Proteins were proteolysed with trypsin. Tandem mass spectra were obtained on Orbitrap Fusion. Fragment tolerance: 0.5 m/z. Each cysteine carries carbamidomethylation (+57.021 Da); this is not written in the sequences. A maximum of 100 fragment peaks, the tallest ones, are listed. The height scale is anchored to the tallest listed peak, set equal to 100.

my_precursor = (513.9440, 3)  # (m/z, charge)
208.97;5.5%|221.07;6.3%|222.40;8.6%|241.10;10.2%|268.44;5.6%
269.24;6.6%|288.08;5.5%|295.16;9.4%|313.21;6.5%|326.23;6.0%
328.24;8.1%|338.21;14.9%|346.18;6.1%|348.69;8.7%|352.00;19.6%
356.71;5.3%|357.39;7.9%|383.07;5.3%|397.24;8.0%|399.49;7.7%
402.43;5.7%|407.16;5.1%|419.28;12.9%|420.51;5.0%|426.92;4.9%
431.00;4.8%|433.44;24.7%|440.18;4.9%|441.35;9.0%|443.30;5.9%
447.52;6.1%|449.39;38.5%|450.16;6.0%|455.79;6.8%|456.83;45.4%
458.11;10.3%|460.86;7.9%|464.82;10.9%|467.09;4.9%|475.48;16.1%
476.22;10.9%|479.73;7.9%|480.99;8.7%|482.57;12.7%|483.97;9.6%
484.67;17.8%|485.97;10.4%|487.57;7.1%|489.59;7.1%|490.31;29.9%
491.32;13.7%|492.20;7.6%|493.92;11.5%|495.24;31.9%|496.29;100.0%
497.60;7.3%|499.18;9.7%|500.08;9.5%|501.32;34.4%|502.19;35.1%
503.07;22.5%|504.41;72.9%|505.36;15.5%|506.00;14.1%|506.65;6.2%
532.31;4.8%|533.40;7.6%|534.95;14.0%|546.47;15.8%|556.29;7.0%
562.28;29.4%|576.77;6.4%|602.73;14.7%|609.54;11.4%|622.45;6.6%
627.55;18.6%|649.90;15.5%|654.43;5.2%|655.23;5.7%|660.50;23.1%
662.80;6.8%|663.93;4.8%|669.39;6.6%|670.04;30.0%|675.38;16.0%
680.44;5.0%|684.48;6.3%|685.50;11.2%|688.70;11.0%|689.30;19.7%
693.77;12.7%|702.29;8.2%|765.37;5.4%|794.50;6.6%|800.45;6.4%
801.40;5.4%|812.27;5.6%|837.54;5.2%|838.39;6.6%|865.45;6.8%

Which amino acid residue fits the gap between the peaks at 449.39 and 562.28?
The separation is 112.89, consistent with leucine or isoleucine (L/I) at residue mass 113.08.

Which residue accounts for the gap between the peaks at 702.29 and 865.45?
The match is tyrosine (Y): gap 163.16, residue mass 163.06.

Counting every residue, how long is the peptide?
Residues: 13.

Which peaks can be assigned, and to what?
449.39: y4; 562.28: y5; 675.38: y6; 338.21: y6^2+; 838.39: y7; 476.22: y8^2+; 660.50: y11^2+; 221.07: b2; 295.16: b5^2+; 702.29: b6; 352.00: b6^2+; 865.45: b7; 433.44: b7^2+; 546.47: b9^2+

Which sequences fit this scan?
* YGDRPIYLLNTSK - firm, 99%